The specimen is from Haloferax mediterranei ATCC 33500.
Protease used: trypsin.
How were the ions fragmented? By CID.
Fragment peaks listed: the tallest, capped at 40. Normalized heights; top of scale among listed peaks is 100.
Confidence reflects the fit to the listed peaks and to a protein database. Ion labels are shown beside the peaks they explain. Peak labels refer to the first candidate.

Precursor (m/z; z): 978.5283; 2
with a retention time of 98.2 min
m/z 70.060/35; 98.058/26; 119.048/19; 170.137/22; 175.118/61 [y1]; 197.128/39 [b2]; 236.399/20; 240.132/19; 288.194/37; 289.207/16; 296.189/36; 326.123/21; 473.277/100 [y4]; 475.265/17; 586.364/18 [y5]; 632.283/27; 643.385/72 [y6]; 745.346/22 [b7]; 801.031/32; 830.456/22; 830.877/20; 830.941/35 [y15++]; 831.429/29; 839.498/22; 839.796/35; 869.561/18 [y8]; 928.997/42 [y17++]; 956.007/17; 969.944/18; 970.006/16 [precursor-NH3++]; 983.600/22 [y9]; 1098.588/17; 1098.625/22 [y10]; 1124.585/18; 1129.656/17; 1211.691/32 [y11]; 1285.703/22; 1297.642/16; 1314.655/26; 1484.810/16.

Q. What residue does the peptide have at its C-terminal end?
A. R (arginine).

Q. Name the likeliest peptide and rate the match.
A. VPVYDGNLDNIIGIANIR
ID confidence: confident
Runners-up: none

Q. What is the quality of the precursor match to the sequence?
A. Theoretical m/z 978.5311; mass error -2.9 ppm.